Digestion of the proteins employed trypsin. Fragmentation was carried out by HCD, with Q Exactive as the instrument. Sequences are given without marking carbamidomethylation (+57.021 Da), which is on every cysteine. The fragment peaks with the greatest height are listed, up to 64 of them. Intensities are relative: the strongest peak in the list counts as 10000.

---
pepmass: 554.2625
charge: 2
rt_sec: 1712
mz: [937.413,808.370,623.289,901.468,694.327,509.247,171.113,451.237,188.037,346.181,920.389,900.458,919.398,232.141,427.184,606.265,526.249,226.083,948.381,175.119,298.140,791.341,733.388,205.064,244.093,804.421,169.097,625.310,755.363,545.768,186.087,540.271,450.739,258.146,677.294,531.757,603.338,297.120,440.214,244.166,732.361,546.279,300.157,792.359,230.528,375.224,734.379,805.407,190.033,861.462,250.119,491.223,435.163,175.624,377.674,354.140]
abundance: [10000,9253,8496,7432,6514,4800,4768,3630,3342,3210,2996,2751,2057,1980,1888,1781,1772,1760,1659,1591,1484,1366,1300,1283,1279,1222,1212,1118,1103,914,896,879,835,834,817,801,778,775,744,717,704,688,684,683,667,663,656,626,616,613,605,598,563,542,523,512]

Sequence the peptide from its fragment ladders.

The precursor at m/z 554.2625 with charge 2+ has a neutral mass of 1106.510 Da.

The y series is read from the C-terminus and starts from water plus a proton (19.018):
y1 175.119: +156.101 = R
y2 232.141: +57.022 = G
y3 346.181: +114.040 = N
y4 509.247: +163.066 = Y
y5 623.289: +114.042 = N
y6 694.327: +71.038 = A
y7 808.370: +114.043 = N
y8 937.413: +129.043 = E
The last y ion falls 170.10 short of MH+, which corresponds to a mass that would fit A + V, or G + L/I

b series, reading in from the N-terminus, initial value a proton (1.007):
b2 171.113: +170.106 = a mass that would fit A + V, or G + L/I
b3 300.157: +129.044 = E

These steps get as far as [170.106]ENANYNGR, leaving the gaps open.

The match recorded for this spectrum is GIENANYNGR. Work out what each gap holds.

170.106: GI, 170.106 by calculation
The peptide's calculated mass is 1106.510 Da.

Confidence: very strong, 99%
What each peak is: 175.119 [y1], 232.141 [y2], 346.181 [y3], 509.247 [y4], 623.289 [y5], 694.327 [y6], 808.370 [y7], 937.413 [y8], 171.113 [b2], 300.157 [b3], 606.265 [y5-NH3], 677.294 [y6-NH3], 791.341 [y7-NH3], 919.398 [y8-H2O], 920.389 [y8-NH3], 186.087 [internal NA], 226.083 [internal EN-H2O], 244.093 [internal EN]